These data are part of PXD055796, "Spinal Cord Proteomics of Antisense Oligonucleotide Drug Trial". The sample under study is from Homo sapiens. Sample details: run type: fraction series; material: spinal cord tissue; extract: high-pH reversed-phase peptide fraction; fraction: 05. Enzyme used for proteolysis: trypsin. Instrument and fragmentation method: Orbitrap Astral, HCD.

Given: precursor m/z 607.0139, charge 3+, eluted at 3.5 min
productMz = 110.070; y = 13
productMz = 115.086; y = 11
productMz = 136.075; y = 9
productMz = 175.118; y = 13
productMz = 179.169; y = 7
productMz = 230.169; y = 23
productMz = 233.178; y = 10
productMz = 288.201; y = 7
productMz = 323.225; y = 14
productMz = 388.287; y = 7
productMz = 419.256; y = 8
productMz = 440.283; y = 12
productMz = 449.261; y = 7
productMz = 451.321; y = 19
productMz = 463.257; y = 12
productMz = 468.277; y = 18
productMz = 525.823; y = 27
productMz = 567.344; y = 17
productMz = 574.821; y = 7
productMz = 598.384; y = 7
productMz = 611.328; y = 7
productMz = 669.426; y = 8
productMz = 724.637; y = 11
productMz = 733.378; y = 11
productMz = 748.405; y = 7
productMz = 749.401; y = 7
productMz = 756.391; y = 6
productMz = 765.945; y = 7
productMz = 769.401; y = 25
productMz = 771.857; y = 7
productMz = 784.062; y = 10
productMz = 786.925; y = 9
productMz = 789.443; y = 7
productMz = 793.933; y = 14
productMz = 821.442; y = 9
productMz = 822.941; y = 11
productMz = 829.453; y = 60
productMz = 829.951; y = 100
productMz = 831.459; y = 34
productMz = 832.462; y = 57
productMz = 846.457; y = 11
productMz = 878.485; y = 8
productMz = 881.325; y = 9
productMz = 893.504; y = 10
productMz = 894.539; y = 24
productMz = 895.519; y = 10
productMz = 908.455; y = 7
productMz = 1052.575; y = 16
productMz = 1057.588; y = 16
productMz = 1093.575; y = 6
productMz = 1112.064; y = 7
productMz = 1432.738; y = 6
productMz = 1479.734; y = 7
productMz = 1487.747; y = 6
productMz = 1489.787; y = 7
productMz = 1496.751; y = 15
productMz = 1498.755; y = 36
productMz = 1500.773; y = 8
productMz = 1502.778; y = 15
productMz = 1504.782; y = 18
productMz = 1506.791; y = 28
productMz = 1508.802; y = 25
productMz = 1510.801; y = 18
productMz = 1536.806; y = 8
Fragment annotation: 451.321 (y1), 598.384 (y2), 669.426 (y3), 894.539 (y5), 525.823 (y6(2+)), 468.277 (b1), 567.344 (b2), 769.401 (b4), 463.257 (b5(2+)), 611.328 (b8(2+)), 574.821 (y7-17(2+)), 440.283 (a1), 136.075 (immonium Y)
First choice: [TMTpro]-YVSDRPQAFK[TMTpro], 0.99
Modified residues: a TMTpro tag on the N-terminus and a TMTpro tag on K10 | Molecular formula: C71[13C]14H133N17[15N]4O22 | Calculated mass: 1818.0285 Da | Precursor mass error: -4.7 ppm | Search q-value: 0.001 | From protein: Brefeldin A-inhibited guanine nucleotide-exchange protein 1 (ARFGEF1, Q9Y6D6) | Location: 1353-1362 | Species: Homo sapiens | Order not shown by the fragments: S3-D4, P6-Q7